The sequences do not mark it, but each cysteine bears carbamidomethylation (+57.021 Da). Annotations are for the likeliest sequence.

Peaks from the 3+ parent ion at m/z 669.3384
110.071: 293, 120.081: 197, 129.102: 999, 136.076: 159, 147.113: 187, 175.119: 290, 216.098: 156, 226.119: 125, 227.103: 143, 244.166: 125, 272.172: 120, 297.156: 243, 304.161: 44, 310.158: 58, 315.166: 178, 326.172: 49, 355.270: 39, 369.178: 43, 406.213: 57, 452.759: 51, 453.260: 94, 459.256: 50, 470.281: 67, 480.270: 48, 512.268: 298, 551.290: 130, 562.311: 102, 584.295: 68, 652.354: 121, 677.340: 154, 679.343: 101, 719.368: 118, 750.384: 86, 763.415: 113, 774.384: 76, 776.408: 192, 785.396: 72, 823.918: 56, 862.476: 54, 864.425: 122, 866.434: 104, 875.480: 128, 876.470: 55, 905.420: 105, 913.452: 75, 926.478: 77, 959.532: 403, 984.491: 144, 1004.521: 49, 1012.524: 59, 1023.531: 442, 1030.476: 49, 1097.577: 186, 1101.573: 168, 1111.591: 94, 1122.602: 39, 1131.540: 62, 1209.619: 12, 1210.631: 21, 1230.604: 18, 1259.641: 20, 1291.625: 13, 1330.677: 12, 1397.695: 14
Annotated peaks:
120.081 imm(F)
175.119 y1
315.166 internal GVAS
326.172 internal PEV
551.290 y9^2+
562.311 y4
677.340 y5
776.408 y6
875.480 y7
1004.521 y8
1101.573 y9
1131.540 b11
1230.604 b12
1259.641 y11
1330.677 y12
Match: KFDEGVASAPEVVDMQKR
Assignment confidence: 99%
Modifications: none
Chemical formula: C86H140N24O29S
Calculated mass: 2004.9939 Da
Mass error: -0.3 ppm
Matched intensity: 22%
Bonds covered: 9 of 17
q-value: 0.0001
Protein: Activating signal cointegrator 1 complex subunit 2 (ASCC2, Q9H1I8)
Position in protein: 101-118
Organism: Homo sapiens
Order not shown by the fragments: K1-V6, S8-A9, M15-K17

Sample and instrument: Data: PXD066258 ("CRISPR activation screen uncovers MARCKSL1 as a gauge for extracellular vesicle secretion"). Derived from Homo sapiens. The proteins had been digested by trypsin. Fragmentation method: HCD.